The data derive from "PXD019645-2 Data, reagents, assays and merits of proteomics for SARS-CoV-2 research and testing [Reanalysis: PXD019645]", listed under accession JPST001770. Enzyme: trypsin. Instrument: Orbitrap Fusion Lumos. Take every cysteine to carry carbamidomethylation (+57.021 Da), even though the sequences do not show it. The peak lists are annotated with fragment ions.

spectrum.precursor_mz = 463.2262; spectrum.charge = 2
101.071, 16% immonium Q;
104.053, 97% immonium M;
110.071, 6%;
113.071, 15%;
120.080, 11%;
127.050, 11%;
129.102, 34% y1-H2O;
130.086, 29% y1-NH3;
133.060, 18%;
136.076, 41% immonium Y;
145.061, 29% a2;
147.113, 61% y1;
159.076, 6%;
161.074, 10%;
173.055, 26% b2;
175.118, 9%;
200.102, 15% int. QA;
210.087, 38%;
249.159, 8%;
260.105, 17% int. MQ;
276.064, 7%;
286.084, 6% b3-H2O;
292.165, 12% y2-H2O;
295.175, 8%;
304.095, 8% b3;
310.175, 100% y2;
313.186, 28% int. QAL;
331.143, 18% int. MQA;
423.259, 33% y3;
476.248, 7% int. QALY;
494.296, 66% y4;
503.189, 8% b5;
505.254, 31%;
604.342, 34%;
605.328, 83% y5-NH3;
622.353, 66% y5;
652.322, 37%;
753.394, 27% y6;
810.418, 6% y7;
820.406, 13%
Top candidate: DGMQALYK
ID confidence: 0.99
Modified residues: none
Error: +0.4 ppm
Intensity explained: 76%
Bond coverage: 7 of 7
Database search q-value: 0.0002
Measured neutral mass: 924.438 Da
Order not shown by the fragments: none